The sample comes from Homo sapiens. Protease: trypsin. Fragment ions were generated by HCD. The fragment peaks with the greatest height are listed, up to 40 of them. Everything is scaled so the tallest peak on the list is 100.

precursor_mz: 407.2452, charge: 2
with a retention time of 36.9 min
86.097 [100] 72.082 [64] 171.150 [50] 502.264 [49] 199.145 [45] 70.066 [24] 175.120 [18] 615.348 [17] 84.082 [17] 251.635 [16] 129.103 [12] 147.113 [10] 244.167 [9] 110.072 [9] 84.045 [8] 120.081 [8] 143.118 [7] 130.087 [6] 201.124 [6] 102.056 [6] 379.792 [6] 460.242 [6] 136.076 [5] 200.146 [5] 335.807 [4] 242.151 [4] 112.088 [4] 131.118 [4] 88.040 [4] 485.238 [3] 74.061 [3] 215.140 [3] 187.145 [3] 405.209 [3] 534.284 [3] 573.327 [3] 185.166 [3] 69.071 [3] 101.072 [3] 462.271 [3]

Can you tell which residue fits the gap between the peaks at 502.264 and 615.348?
Here the gap is 113.084, a match for leucine or isoleucine (L/I) with its residue mass of 113.084.

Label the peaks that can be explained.
70.07  immonium P
72.08  immonium V
74.06  immonium T
84.05  immonium E-H2O
86.10  immonium L/I
102.06  immonium E
112.09  immonium R-NH3
171.15  a2+
175.12  y1+
199.15  b2+
251.64  y4++
405.21  y3+
485.24  y4-NH3+
502.26  y4+
615.35  y5+

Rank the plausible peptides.
VVIPTER
How sure: 0.90

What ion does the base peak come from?
The ion observed at m/z 86.097 is immonium L/I. It represents the immonium ion of leucine or isoleucine.